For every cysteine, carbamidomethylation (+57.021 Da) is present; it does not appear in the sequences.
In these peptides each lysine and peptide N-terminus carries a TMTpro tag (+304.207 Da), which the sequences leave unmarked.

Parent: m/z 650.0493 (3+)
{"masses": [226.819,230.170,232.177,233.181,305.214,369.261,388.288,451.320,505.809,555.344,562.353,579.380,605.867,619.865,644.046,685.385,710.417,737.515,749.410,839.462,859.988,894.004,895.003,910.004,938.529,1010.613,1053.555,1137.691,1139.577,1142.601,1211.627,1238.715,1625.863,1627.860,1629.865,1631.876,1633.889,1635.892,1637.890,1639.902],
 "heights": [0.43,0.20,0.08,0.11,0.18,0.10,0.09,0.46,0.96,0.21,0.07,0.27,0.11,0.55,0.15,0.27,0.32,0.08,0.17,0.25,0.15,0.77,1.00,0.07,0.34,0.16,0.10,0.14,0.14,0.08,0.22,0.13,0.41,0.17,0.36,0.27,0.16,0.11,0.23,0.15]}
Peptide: KSADVEMQK 99%
Formula: C66[13C]21H149N15[15N]6O25S | Calculated monoisotopic mass: 1947.1281 Da | Precursor error: -1.0 ppm | Share of listed intensity explained: 49% | Bonds covered: 7 of 8 | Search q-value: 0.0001 | Protein: ATP-dependent Clp protease ATP-binding subunit ClpX (clpX, Q6MH12) | Location: 104-112 | Stretches of unproven order: S2-A3
Marked peaks: 451.320 -> y1, 579.380 -> y2, 710.417 -> y3, 839.462 -> y4, 938.529 -> y5, 1053.555 -> y6, 1211.627 -> y8, 737.515 -> b1, 369.261 -> b1++, 1010.613 -> b4, 505.809 -> b4++, 555.344 -> b5++, 1238.715 -> b6, 619.865 -> b6++, 685.385 -> b7++, 749.410 -> b8++, 562.353 -> y2-NH3, 644.046 -> precursor-H2O+++, 305.214 -> tag ion

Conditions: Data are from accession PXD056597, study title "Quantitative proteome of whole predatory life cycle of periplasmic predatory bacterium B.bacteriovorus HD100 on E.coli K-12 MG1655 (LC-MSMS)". organism=Bdellovibrio bacteriovorus HD100. Conditions of this sample: strain: HD100 and K-12 MG1655; material: cell pellet; genotype: wild type; medium: Ca/HEPES buffer. The peptides result from digestion with trypsin. Run on Orbitrap Fusion Lumos.